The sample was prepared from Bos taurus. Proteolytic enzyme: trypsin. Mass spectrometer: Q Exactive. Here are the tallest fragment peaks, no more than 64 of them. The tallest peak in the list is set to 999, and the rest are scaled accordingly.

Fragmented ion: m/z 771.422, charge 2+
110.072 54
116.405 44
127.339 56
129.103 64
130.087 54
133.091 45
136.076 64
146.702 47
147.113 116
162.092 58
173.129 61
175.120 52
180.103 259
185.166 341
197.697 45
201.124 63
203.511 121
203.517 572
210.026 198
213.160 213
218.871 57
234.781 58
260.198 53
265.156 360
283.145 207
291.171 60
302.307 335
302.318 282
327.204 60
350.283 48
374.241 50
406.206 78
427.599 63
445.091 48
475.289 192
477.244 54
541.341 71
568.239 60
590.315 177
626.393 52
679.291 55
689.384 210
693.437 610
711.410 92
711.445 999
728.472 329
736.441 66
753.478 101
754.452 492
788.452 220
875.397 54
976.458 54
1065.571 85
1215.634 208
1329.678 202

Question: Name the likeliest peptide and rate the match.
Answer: VLNGNQQVVDTNLK - near certain

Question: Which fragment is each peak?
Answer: 147.113 is y1 +K | 260.198 is y2 +L | 374.241 is y3 +N | 475.289 is y4 +T | 590.315 is y5 +D | 689.384 is y6 +V | 788.452 is y7 +V | 1215.634 is y11 | 1329.678 is y12 +N | 213.160 is b2 +VL | 327.204 is b3 +N | 129.103 is y1-H2O | 130.087 is y1-NH3 | 185.166 is a2

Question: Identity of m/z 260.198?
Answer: m/z 260.198 is labelled y2, which refers to the last 2 residues (LK), charge 1+.

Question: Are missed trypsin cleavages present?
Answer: The peptide contains none.

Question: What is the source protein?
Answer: Nuclear FMR1 interacting protein 2 (NUFIP2, A0AAA9TDA2), residues 125 to 138.